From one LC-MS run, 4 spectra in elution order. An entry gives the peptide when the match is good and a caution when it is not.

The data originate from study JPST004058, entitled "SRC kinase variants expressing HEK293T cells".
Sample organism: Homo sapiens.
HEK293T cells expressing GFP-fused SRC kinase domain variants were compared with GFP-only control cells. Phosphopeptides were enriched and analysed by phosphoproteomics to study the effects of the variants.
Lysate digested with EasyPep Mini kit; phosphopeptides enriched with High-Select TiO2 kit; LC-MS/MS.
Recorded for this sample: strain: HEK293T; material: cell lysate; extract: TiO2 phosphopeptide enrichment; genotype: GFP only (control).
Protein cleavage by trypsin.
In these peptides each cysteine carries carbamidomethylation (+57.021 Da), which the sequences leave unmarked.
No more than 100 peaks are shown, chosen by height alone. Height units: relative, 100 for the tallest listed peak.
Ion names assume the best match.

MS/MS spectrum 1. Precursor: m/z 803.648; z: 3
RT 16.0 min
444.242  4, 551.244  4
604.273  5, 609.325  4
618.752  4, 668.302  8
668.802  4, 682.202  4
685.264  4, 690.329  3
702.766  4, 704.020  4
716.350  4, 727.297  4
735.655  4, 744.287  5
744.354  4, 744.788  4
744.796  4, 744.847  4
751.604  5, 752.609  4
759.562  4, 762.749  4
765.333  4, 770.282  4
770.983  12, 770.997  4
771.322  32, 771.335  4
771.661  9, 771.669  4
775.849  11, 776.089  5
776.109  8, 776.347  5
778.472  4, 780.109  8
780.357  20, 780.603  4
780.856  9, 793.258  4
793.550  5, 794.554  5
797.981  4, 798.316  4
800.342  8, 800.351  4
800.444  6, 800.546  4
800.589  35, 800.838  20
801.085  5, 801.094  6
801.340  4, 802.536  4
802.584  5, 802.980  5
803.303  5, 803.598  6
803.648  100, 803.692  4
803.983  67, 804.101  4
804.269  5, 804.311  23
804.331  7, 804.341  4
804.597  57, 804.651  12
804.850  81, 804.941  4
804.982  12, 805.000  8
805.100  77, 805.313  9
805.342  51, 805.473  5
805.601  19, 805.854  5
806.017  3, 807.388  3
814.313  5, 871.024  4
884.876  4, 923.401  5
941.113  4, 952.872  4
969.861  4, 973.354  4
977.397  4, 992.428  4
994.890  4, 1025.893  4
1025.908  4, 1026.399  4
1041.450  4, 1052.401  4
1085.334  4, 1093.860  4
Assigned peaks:
y5: 551.244
y10: 1052.401
y12 2+ +PS: 618.752
y18 2+: 1025.893
b17 2+: 973.354
prec-H3PO4 3+: 770.983
prec-NH3 3+: 797.981
prec 3+: 803.648
prec-NH3 3+ 13C: 798.316
prec 3+ 13C: 803.983
prec 3+ 13C2: 804.311
y18 2+ 13C: 1026.399
Interpretation: TQEIS[Phospho]RPNS[Phospho]PSEGEGESSDSR
Confidence: 40%
Other possibilities: T[Phospho]QEISRPNS[Phospho]PSEGEGESSDSR [25%]; TQEISRPNS[Phospho]PS[Phospho]EGEGESSDSR [15%]; T[Phospho]QEIS[Phospho]RPNSPSEGEGESSDSR [5%]
Positional isomers that this scan does not fully resolve.

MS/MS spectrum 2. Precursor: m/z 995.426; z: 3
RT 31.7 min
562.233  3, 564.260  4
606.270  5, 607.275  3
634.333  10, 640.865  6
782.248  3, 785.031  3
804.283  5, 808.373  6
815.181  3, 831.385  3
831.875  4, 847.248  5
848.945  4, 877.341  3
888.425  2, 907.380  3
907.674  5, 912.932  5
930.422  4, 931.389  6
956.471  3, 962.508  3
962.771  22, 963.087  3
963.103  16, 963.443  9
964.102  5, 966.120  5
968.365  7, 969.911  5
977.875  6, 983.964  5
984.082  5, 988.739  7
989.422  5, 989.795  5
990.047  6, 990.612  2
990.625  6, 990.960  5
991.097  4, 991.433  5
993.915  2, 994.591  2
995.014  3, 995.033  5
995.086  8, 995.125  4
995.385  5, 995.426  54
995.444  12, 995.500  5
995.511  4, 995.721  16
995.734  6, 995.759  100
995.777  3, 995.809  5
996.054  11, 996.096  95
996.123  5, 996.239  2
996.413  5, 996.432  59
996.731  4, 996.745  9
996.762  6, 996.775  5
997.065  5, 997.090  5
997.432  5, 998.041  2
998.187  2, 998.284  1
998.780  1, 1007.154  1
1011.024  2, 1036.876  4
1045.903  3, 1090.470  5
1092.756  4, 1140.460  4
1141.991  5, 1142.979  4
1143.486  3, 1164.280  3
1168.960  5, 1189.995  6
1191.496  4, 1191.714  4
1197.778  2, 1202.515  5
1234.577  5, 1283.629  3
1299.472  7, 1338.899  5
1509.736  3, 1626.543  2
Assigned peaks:
y5: 606.270
y12 2+: 634.333
b19 2+: 1140.460
b20 2+ +V: 1189.995
prec-H2O 3+: 989.422
prec 3+: 995.426
y5 13C: 607.275
Interpretation: WEETRT[Phospho]PES[Phospho]QPDTPPGTPLVSQDEK
Confidence: 15%
Other possibilities: WEETRT[Phospho]PESQPDT[Phospho]PPGTPLVSQDEK [15%]; WEETRTPES[Phospho]QPDT[Phospho]PPGTPLVSQDEK [10%]
Positional isomers that this scan does not fully resolve.

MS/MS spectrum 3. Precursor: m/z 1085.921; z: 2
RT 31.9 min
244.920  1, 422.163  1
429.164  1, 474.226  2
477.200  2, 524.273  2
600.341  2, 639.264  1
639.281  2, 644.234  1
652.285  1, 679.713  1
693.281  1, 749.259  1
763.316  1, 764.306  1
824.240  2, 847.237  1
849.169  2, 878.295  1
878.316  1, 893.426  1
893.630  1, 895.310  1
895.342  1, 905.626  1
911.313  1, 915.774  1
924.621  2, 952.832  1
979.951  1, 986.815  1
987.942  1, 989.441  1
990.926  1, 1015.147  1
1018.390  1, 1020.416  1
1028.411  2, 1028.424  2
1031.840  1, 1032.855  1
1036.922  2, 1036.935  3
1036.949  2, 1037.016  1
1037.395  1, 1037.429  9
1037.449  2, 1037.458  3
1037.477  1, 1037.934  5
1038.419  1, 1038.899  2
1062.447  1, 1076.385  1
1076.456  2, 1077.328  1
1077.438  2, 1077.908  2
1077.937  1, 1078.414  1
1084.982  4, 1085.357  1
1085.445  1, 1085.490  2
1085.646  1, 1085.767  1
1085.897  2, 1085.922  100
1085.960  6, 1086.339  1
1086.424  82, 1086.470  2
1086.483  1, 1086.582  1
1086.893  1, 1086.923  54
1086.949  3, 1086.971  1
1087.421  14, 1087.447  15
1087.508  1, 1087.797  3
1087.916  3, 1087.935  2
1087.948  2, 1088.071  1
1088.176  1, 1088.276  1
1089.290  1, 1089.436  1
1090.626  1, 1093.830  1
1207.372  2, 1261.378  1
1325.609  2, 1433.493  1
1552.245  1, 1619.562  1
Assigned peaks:
y5: 639.281
b7: 847.237
b9 +ET: 1077.328
b12 +EQV: 1433.493
b7-H3PO4: 749.259
b8-H3PO4: 878.295
prec-H3PO4 2+: 1036.935
prec 2+: 1085.922
prec 2+ 13C: 1086.424
Interpretation: [Gln->pyro-Glu]-QTRS[Phospho]SGS[Phospho]ETEQVVDFSDR
Confidence: 25%
Other possibilities: [Gln->pyro-Glu]-QTRSS[Phospho]GS[Phospho]ETEQVVDFSDR [20%]; [Gln->pyro-Glu]-QT[Phospho]RSSGS[Phospho]ETEQVVDFSDR [15%]; [Gln->pyro-Glu]-QTRS[Phospho]S[Phospho]GSETEQVVDFSDR [10%]
Positional isomers that this scan does not fully resolve.

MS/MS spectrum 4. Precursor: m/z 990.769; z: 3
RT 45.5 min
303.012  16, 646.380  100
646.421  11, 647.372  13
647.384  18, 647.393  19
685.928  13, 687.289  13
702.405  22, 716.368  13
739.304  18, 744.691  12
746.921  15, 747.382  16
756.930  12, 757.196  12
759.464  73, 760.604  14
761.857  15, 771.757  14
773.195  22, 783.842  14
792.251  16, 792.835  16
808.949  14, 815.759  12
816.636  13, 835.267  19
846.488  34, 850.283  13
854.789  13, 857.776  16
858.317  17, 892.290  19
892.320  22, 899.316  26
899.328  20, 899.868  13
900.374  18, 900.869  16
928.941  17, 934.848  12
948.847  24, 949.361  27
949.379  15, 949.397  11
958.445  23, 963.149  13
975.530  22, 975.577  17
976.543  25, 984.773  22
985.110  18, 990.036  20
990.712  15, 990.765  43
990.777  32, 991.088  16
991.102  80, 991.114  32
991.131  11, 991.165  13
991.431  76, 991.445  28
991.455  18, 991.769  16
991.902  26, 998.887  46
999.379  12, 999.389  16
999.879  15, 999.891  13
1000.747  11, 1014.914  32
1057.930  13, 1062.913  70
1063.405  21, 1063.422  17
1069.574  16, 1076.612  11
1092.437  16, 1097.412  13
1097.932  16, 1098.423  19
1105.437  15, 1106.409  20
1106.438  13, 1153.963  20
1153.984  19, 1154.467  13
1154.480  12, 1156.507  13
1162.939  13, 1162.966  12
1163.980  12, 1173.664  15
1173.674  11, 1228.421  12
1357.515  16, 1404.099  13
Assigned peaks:
y6: 646.380
y7 +L: 759.464
y8 +S: 846.488
y9 +E: 975.530
y11 +VV: 1173.674
b14 2+: 899.316
b15 2+ +V: 948.847
b17 2+ +VE: 1062.913
b18 2+ +S: 1106.409
b19 2+ +L: 1162.966
b15-H3PO4 2+: 899.868
b16-H3PO4 2+: 949.397
b18-H2O 2+: 1097.412
b19-H2O 2+: 1153.963
b24-NH3 2+: 1404.099
prec-H2O 3+: 984.773
prec 3+: 990.765
y6 13C: 647.384
b15-H3PO4 2+ 13C: 900.374
b15-H3PO4 2+ 13C2: 900.869
prec-H2O 3+ 13C: 985.110
prec 3+ 13C: 991.102
b17 2+ 13C: 1063.422
b19-H2O 2+ 13C: 1154.467
Interpretation: T[Phospho]LFEDRDSDS[Phospho]QDEVVVESLPTTSIK
Confidence: 45%
Other possibilities: T[Phospho]LFEDRDS[Phospho]DSQDEVVVESLPTTSIK [25%]; TLFEDRDS[Phospho]DS[Phospho]QDEVVVESLPTTSIK [20%]
Positional isomers that this scan does not fully resolve.